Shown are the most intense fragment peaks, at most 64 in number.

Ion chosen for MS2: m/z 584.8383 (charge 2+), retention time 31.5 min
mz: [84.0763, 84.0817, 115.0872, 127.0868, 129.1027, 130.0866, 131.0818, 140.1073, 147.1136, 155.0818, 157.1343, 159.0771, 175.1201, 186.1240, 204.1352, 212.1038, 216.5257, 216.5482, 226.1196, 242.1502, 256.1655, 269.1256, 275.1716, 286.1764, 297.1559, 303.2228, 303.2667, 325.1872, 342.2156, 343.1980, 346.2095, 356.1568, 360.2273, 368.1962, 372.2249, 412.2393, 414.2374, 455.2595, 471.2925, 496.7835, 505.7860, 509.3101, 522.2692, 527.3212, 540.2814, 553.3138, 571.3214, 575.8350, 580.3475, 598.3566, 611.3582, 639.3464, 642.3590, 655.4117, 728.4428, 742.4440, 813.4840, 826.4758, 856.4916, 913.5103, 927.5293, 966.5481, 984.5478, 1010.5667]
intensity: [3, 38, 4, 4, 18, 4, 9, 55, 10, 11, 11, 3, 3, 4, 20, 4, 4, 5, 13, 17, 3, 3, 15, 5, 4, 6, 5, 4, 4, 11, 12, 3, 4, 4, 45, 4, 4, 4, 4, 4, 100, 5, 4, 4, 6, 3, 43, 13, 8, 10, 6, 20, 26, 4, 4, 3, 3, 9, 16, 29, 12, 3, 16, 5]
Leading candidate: K(+56.03)GTK(+56.03)APQAAGK [0.90]
Formula: C51H89N15O16; Calculated mass: 1167.6612 Da; Precursor mass error: +0.7 ppm; Intensity explained: 45%; Bonds covered: 9 of 10; Protein: Obg-like ATPase 1 (OLA1, Q9NTK5)
Assignments: K-NH3 immonium at 84.0817; y1-H2O at 129.1027; y1-NH3 at 130.0866; y1 at 147.1136; a1 at 157.1343; y2-H2O at 186.1240; y2 at 204.1352; b2 at 242.1502; y3 at 275.1716; int. APQ at 297.1559; b3-H2O at 325.1872; b3 at 343.1980; y4 at 346.2095; int. APQA at 368.1962; b7 2+ at 412.2393; int. GTK(+56.03)A at 414.2374; y9-H2O 2+ at 455.2595; b4-H2O at 509.3101; b4 at 527.3212; y6 at 571.3214; prec-H2O 2+ at 575.8350; b5-H2O at 580.3475; b5 at 598.3566; y7 at 642.3590; y8 at 826.4758; y9 at 927.5293; y10-H2O at 966.5481; y10 at 984.5478

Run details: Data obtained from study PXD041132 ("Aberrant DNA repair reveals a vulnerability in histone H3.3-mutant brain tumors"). The origin of the sample is Homo sapiens. Recorded for this sample: strain: U2OS; material: cells (histone gel bands from total extract). Enzyme: trypsin. Instrument: Q Exactive HF, HCD.